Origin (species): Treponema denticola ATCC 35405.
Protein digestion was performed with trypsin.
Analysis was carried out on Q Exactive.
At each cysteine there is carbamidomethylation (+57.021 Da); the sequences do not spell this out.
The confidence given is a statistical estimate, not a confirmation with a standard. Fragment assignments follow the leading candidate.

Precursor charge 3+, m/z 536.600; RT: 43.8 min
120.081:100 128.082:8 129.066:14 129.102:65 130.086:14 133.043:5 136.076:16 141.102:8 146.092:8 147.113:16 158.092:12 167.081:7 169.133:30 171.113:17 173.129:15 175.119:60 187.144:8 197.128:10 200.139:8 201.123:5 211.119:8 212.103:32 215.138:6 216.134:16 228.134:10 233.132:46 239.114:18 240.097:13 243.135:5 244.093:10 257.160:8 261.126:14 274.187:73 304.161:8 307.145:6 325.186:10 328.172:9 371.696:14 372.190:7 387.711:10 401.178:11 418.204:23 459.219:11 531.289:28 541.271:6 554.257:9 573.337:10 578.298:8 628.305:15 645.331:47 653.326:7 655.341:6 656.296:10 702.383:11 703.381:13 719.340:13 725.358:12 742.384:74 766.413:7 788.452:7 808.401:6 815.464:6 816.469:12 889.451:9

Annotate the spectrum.
175.119 y1 | 304.161 y2 | 418.204 y3 | 531.289 y4 | 645.331 y5 | 742.384 y6 | 371.696 y6++ | 889.451 y7 | 261.126 b2 | 719.340 b6 | 158.092 y1-NH3 | 401.178 y3-NH3 | 628.305 y5-NH3 | 725.358 y6-NH3 | 197.128 b2-CH4SO | 655.341 b6-CH4SO | 233.132 a2 | 173.129 IS-CO internal | 200.139 NI-CO internal | 201.123 IS internal | 212.103 PN internal | 216.134 SK internal | 228.134 NI internal | 244.093 QD internal | 257.160 KQ internal | 325.186 PNI internal | 372.190 KQD internal | 459.219 SKQD internal | 120.081 F immonium

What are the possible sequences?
{"M[Oxidation]ISKQDFPNINER": 0.99}